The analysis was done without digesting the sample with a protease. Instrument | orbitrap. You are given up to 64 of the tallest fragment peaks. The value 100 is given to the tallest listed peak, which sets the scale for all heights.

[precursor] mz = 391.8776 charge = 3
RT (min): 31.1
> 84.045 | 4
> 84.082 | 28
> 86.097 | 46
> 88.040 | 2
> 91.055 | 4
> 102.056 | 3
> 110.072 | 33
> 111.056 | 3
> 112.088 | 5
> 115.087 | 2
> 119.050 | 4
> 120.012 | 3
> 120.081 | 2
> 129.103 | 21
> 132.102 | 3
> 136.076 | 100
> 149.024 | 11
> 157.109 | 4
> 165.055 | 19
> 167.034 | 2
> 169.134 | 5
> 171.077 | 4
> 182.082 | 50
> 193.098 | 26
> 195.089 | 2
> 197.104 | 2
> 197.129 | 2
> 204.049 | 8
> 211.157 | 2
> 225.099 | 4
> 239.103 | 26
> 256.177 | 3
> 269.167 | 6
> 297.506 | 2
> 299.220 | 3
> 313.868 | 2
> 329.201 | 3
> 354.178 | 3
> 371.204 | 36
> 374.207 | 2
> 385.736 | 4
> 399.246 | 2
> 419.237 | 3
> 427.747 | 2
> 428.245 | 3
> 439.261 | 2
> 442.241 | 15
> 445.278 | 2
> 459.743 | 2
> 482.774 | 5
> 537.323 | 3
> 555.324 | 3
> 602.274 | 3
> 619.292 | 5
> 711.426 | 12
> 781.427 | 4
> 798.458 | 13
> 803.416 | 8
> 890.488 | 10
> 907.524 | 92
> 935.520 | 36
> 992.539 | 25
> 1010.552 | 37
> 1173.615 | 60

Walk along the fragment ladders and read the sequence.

The neutral mass calculated from the precursor m/z 391.8776 and charge 3+ is 1172.611 Da.

The y ladder begins at 19.018 (water plus a proton) and is read from the C-terminus:
y1 182.082: +163.064 = Y
y2 239.103: +57.021 = G
y ion 619.292: +380.189 = an unread stretch
y ion 803.416: +184.124 = a gap (could be A + L/I, in either order)
Between the last y ion and the whole peptide (MH+): 370.20 = an unread stretch

The b-ion series, read from the N-terminus, with a start of 1.007 (one proton):
b2 256.177: +255.170 = a gap (could be R + V, in either order)
b3 371.204: +115.027 = D
b4 442.241: +71.037 = A
b5 555.324: +113.083 = L/I
b6 711.426: +156.102 = R
b7 798.458: +87.032 = S
b8 935.520: +137.062 = H
b9 992.539: +57.019 = G
Mass difference, last b ion to MH+ minus H2O: 163.07 = Y

From these steps alone: [255.170]DALRSHGY. Each L may be isoleucine.

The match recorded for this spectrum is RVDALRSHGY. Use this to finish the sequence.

- RV: calculated 255.170, observed 255.170
The whole peptide comes to 1172.605 Da, against 1172.611 measured.

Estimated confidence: 99%
Interpreted peaks:
imm(L/I)	86.097
imm(D)	88.040
imm(H)	110.072
imm(R-17)	112.088
b2-17(2+)	120.081
imm(Y)	136.076
y1	182.082
internal-HG	195.089
internal-SH-28	197.104
internal-SH	225.099
y2	239.103
b2	256.177
b3-17	354.178
b3	371.204
b4	442.241
b5	555.324
y5-17	602.274
y5	619.292
b6	711.426
b7-17	781.427
b7	798.458
y7	803.416
a8	907.524
b8	935.520
b9	992.539
precursor	1173.615